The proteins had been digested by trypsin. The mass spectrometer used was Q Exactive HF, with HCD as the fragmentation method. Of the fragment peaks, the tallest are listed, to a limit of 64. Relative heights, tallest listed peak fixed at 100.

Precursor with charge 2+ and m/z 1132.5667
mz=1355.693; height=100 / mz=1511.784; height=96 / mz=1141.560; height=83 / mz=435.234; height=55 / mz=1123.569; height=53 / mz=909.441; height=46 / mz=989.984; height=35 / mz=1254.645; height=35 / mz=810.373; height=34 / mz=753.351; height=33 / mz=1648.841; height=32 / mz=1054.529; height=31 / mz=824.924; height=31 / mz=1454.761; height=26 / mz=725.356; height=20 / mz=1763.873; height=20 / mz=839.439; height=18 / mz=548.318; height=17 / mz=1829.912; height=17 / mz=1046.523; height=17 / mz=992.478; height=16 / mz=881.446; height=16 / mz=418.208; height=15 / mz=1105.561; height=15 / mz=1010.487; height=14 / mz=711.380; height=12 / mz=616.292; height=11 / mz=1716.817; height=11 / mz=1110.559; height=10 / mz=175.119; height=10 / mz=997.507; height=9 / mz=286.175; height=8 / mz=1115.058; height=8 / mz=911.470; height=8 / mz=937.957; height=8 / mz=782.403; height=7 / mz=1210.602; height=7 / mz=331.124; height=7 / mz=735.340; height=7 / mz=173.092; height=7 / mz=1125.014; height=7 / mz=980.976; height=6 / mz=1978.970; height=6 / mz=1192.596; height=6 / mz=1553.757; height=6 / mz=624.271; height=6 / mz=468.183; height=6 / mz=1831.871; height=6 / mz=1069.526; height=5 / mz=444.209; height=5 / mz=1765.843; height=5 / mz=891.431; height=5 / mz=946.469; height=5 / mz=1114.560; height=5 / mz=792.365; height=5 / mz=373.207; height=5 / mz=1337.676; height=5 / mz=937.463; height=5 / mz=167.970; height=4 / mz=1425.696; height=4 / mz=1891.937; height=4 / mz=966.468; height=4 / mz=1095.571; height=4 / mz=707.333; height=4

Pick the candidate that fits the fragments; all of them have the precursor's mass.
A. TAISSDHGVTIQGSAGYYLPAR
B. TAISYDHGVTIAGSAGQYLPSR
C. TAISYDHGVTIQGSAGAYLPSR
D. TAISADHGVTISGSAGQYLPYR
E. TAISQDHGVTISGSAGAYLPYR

The answer is TAISQDHGVTISGSAGAYLPYR, option E. Looking at matched b and y ions, we get 14 for A, 9 for B, 9 for C, 21 for D and 34 for E.

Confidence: 99%
Annotation: {"1355.693": "y13", "1511.784": "y15", "1141.560": "y11", "435.234": "y3", "1123.569": "b11", "909.441": "b9", "989.984": "y19^2+", "1254.645": "y12", "810.373": "b8", "753.351": "b7", "1648.841": "y16", "1054.529": "y10", "824.924": "y16^2+", "1454.761": "y14", "725.356": "a7", "1763.873": "y17", "839.439": "y7", "548.318": "y4", "1829.912": "b19", "1046.523": "y20^2+", "992.478": "b10-H2O", "881.446": "a9", "418.208": "y3-NH3", "1105.561": "b11-H2O", "1010.487": "b10", "711.380": "y5", "616.292": "b6", "1716.817": "b18", "175.119": "y1", "997.507": "y9", "286.175": "b3", "937.957": "y18-NH3^2+", "1210.602": "b12", "331.124": "int(SQD)", "735.340": "b7-H2O", "173.092": "b2", "980.976": "y19-H2O^2+", "1978.970": "y19", "1192.596": "b12-H2O", "1553.757": "b17", "468.183": "int(SQDH)", "444.209": "int(ISQD)", "891.431": "b9-H2O", "946.469": "y18^2+", "792.365": "b8-H2O", "373.207": "b4", "1337.676": "y13-H2O", "937.463": "y18-H2O^2+", "1425.696": "b15", "1891.937": "y18", "1095.571": "a11"}